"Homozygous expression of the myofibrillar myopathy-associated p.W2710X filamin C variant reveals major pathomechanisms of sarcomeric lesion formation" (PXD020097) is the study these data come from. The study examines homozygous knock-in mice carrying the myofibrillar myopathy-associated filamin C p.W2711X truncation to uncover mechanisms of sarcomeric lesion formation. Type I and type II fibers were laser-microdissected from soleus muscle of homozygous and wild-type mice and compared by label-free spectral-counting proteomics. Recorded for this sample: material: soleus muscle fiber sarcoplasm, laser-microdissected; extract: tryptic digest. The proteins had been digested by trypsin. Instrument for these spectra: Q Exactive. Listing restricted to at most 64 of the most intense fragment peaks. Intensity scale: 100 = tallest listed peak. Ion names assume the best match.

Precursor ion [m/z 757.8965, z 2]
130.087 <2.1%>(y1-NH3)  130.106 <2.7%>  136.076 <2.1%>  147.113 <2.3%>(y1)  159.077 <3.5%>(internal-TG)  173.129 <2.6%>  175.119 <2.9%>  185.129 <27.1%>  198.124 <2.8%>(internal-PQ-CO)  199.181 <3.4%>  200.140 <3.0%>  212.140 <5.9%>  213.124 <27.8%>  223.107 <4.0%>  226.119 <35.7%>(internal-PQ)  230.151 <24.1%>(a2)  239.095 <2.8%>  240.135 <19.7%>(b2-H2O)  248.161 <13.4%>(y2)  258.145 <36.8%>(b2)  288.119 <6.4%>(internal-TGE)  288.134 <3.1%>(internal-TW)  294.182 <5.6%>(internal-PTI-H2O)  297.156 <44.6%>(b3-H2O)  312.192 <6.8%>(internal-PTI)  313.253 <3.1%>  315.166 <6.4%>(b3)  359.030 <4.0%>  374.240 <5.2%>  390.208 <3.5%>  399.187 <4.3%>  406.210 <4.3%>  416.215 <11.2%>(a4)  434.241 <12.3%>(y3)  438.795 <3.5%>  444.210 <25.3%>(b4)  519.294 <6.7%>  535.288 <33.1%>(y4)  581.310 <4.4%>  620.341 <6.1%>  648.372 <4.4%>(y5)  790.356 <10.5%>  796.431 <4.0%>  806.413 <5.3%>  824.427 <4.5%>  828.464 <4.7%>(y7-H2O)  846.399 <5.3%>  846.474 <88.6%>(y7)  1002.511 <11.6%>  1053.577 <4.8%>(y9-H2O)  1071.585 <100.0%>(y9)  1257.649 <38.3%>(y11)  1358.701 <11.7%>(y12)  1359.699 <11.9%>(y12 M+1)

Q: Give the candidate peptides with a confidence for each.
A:
  [+57.0215]-VTGEPQPTITWTK - high

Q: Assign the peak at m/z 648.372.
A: m/z 648.372 is labelled y5, which refers to the last 5 residues (ITWTK), charge 1+.

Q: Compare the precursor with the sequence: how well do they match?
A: The m/z calculates to 757.8961, so the error is +0.5 ppm.

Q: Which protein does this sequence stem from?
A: Titin (Ttn, A2ASS6), residues 34664 to 34676.

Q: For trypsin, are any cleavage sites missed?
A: No missed sites.